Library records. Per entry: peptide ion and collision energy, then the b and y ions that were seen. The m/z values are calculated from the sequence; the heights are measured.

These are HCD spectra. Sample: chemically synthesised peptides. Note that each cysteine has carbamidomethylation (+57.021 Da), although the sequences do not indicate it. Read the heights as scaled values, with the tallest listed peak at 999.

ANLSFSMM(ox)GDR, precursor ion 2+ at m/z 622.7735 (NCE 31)
175.119 110 y1+
186.087 999 b2+
290.146 20 y2+
299.171 160 b3+
347.167 110 y3+
386.203 50 b4+
430.175 70 y7++
530.234 30 y9++
625.243 100 y5+
712.275 440 y6+
859.344 539 y7+
946.376 789 y8+
1059.460 220 y9+

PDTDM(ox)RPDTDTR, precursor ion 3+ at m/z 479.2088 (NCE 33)
175.119 40 y1+
213.087 160 b2+
276.167 999 y2+
314.135 30 b3+
352.664 10 y6++
429.162 90 b4+
430.715 20 y7++
492.241 80 y4+
504.232 200 y8++
561.746 40 y9++
607.268 10 y5+
612.270 190 y10++
669.783 340 y11++
704.321 90 y6+
732.298 80 b6+

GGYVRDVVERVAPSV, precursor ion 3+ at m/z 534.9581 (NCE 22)
118.086 180 y1+
205.118 20 y2+
302.171 230 y3+
373.208 20 y4+
374.193 30 b7++
423.727 20 b8++
566.299 20 b10++
615.833 70 b11++
648.310 10 b6+
651.352 949 b12++
663.380 30 y12++
743.394 999 b14++
744.912 20 y13++
747.378 40 b7+
757.420 40 y7+
856.489 20 y8+

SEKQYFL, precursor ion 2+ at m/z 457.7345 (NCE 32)
132.102 999 y1+
217.082 380 b2+
279.170 450 y2+
318.653 40 b5++
345.177 180 b3+
473.235 619 b4+
636.299 909 b5+
698.387 350 y5+
783.367 160 b6+
827.430 40 y6+

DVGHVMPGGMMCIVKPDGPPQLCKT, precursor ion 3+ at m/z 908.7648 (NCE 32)
120.066 10 y1+
215.103 30 b2+
248.160 250 y2+
408.191 290 y3+
409.183 999 b4+
425.697 40 b9++
491.218 130 b10++
508.251 879 b5+
521.275 90 y4+
556.738 70 b11++
620.821 80 y11++
636.753 60 b12++
639.292 619 b6+
693.295 20 b13++
736.345 20 b7+
746.387 80 y6+
843.439 150 y7+
850.388 130 b9+
900.461 380 y8+
912.917 20 b17++
941.428 60 b18++
966.464 20 y17++
981.428 170 b10+
1015.488 50 y9+
1043.501 320 y19++
1102.510 30 b21++
1109.021 150 y20++
1112.541 569 y10+
1158.556 40 y21++
1159.052 50 b22++
1240.635 140 y11+
1272.499 100 b12+
1339.704 50 y12+
1385.583 50 b13+
1484.652 30 b14+

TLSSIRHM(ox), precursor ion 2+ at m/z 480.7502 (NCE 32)
166.053 40 y1+
215.139 210 b2+
286.652 10 y4++
302.171 30 b3+
303.112 40 y2+
330.168 20 y5++
373.684 120 y6++
398.227 30 b7++
430.226 90 y7++
459.213 70 y3+
572.297 70 y4+
658.388 30 b6+
659.329 180 y5+
746.361 999 y6+
795.447 40 b7+
859.445 30 y7+